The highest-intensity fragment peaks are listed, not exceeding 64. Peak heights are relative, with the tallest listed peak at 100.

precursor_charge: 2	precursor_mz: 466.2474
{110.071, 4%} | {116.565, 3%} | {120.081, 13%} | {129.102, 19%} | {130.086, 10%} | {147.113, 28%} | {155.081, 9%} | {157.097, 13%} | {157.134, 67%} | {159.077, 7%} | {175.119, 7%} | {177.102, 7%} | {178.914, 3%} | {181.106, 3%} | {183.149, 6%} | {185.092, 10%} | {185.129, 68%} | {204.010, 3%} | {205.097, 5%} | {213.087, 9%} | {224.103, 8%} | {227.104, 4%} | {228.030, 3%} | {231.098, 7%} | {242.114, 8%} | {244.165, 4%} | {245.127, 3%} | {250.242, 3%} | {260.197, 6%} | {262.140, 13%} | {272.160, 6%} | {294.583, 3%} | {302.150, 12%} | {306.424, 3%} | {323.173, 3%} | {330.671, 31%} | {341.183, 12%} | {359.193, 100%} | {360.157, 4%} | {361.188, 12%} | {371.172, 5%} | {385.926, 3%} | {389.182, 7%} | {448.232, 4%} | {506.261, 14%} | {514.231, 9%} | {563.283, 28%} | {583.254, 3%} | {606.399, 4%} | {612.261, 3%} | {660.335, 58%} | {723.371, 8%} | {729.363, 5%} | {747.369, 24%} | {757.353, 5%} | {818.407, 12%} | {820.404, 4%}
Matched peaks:
147.113 y(1)
262.140 y(2)
359.193 y(3)
506.261 y(4)
563.283 y(5)
660.335 y(6)
330.671 y(6)++
747.369 y(7)
818.407 y(8)
185.129 b(2)
272.160 b(3)
129.102 y(1)-H2O
130.086 y(1)-NH3
341.183 y(3)-H2O
729.363 y(7)-H2O
157.134 a(2)
244.165 a(3)
155.081 PG internal
157.097 SP-CO internal
159.077 AS internal
177.102 GF-CO internal
185.092 SP internal
205.097 GF internal
213.087 PD internal
224.103 SPG-H2O internal
242.114 SPG internal
245.127 FP internal
302.150 PGF internal
360.157 FPD internal
389.182 SPGF internal
514.231 PGFPD internal
120.081 imm. F
Putative peptide: LASPGFPDK
Probability: 99%
Close rivals: n/a
Modifications: none
Calculated monoisotopic mass: 930.4811 Da
Mass error: -0.9 ppm
Intensity explained: 85%
Backbone bonds with an ion: 8 of 8
Stretches of unproven order: none

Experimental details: Protease used: trypsin. Data were collected on Q Exactive.